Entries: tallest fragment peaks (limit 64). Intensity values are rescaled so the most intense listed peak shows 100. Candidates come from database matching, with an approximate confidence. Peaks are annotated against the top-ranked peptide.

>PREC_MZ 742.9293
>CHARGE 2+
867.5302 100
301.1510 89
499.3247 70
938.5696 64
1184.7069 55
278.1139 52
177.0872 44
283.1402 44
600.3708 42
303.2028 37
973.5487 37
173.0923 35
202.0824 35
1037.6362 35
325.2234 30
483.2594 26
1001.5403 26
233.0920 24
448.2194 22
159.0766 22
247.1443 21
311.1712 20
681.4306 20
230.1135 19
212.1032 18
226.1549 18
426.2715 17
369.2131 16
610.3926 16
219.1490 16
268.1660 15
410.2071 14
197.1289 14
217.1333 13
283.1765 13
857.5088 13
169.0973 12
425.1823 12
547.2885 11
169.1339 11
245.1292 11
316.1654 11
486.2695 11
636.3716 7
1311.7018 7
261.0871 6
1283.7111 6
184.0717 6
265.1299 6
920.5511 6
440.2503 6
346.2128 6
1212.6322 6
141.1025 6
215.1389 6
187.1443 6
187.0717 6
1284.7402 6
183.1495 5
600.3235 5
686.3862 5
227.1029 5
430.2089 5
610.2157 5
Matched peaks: y3 (303.2028) | y5 (499.3247) | y6 (600.3708) | y9 (867.5302) | y10 (938.5696) | y11 (1037.6362) | y12 (1184.7069) | b2 (202.0824) | b3 (301.1510) | b4 (448.2194) | b5 (547.2885) | y7-H2O (681.4306) | y10-H2O (920.5511) | b2-H2O (184.0717) | b3-H2O (283.1402) | b4-H2O (430.2089) | int AP-CO (141.1025) | int AP (169.0973) | int PV-CO (169.1339) | int PV (197.1289) | int VF-CO (219.1490) | int VF (247.1443) | int VAP (268.1660) | int PVK (325.2234) | int VFV (346.2128) | int PAVT (369.2131) | int TPVK (426.2715)
Putative peptide: NSVFVAPAVTPVKGV
Assignment confidence: 0.99
Modified residues: none
Formula: C69H113N17O19
Calculated monoisotopic mass: 1483.8399 Da
Error: +2.8 ppm
Intensity explained: 60%
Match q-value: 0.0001
Protein match: Cyclic GMP-AMP phosphodiesterase SMPDL3A (Smpdl3a, P70158)
Precursor neutral mass: 1483.844 Da
Order not fixed by the main ion series: N1-S2, P7-V9, P11-V12, K13-V15

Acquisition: Undigested sample; no protease applied. Instrument for these spectra: Q Exactive.